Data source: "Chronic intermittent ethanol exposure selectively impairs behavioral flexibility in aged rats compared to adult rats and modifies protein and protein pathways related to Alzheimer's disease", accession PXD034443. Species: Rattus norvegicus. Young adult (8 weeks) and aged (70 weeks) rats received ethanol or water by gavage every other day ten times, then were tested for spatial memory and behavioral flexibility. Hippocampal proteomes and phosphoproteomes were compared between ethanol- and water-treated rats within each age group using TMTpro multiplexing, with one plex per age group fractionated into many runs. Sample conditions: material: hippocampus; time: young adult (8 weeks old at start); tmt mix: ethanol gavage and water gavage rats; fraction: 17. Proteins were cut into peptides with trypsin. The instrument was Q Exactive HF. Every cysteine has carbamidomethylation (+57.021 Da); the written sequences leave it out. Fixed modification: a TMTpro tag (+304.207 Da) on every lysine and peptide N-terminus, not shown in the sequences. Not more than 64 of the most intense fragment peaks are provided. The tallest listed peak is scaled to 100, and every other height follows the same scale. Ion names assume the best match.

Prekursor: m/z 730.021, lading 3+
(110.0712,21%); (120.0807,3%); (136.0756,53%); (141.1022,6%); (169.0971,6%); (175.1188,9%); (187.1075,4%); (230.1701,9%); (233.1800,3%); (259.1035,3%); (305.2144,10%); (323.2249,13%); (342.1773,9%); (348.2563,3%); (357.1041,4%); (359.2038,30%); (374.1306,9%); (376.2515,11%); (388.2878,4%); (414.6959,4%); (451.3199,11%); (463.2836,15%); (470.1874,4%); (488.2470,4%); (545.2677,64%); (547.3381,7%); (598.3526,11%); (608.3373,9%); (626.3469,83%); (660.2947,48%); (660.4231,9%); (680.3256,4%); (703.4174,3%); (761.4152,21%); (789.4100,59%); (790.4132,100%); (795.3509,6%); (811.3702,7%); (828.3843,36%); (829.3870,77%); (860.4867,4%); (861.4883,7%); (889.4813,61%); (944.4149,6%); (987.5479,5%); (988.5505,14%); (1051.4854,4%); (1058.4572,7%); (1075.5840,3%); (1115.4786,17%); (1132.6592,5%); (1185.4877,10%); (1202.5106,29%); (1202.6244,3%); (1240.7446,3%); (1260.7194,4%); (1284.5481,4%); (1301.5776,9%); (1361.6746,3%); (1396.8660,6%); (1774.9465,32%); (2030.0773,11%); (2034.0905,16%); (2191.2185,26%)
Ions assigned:
y1 +R 175.12
y3 +PS 359.20
y4 +E 488.25
y5 +G 545.27
y6 +N[Deamidated] 660.29
y8 +PA 828.38
y8++ 414.70
b1 +A 376.25
b2 +S 463.28
b3 +Y 626.35
b4 +Y 789.41
b6 +VV 987.55
y3-NH3 342.18
b3-H2O 608.34
a1 348.26
a3 598.35
a4 761.42
internal PA-CO 141.10
internal PA 169.10
internal VS 187.11
internal SGN 259.10
internal SGND 374.13
internal PAN[Deamidated]GE 470.19
imm(Y) 136.08
whole tag 305.21
Best match: ASYYVVSGNDPAN[Deamidated]GEPSR (prob. 99%)
Mods: deamidation on N13 | Calculated mass: 2187.0405 Da | Matched intensity: 48% | Protein: Microtubule-associated protein 1A (Map1a, P34926) | Measured neutral mass: 2187.041 Da